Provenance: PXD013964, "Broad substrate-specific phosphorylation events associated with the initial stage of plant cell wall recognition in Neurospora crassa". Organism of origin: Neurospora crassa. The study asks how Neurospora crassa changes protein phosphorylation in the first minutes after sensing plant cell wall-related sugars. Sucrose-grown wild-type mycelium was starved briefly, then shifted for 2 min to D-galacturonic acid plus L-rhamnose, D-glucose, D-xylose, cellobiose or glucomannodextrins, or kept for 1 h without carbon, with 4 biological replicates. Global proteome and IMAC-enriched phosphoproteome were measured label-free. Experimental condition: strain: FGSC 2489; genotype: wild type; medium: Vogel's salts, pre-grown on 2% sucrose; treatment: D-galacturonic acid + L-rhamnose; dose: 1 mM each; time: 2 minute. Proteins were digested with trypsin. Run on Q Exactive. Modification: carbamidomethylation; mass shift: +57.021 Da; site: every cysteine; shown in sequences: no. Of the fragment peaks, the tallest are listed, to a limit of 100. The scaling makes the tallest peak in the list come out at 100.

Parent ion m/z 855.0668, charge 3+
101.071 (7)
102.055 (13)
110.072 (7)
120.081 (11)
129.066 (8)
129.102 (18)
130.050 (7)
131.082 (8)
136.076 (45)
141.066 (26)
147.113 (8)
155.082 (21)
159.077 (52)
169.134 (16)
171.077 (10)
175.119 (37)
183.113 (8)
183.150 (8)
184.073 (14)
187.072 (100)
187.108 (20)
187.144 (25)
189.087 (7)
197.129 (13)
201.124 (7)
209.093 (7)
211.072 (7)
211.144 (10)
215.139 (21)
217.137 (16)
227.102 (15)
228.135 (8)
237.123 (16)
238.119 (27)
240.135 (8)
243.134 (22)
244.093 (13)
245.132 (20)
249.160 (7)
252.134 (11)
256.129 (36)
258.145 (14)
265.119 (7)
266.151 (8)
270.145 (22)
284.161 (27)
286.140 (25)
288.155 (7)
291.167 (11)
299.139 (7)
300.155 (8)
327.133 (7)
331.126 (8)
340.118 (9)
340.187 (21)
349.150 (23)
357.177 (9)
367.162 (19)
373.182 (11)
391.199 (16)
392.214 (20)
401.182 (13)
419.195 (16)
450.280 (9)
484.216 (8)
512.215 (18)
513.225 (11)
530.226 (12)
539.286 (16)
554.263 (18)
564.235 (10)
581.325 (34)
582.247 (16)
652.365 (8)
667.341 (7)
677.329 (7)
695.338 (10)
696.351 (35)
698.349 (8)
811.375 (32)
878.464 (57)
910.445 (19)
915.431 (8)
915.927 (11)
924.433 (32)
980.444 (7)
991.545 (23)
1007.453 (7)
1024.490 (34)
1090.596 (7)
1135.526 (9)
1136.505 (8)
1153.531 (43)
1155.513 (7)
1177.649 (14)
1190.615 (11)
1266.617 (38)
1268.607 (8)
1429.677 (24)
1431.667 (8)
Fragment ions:
* 102.055 = imm(E)
* 120.081 = imm(F)
* 136.076 = imm(Y)
* 159.077 = a_2
* 175.119 = y_1
* 187.072 = b_2
* 238.119 = int. PGT-H2O
* 256.129 = int. PGT
* 258.145 = a_3
* 270.145 = int. VST-H2O
* 286.140 = b_3
* 288.155 = int. VST
* 291.167 = y_4++
* 340.187 = int. LEP
* 357.177 = int. LEN
* 419.195 = int. PGTY
* 450.280 = y_3
* 581.325 = y_4
* 695.338 = int. PGTYYL
* 696.351 = y_5
* 811.375 = y_6
* 910.445 = y_7
* 915.431 = y_15-H2O++
* 915.927 = y_15-NH3++
* 924.433 = y_15++
* 980.444 = y_16-NH3++
* 1007.453 = y_8-NH3
* 1024.490 = y_8
* 1135.526 = y_9-H2O
* 1136.505 = y_9-NH3
* 1153.531 = y_9
* 1266.617 = y_10
* 1429.677 = y_11
Sequence: GEVSTLEPGTYYLENVDDMFKR
Reliability: 90%
Competing matches: none
Monoisotopic mass: 2562.1948 Da; Share of listed intensity explained: 48%; Bonds covered: 13 of 21; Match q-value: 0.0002; Protein's organism: Neurospora crassa; Neutral mass: 2562.179 Da; Order not shown by the fragments: G1-E2, S4-E7, P8-Y11, F20-K21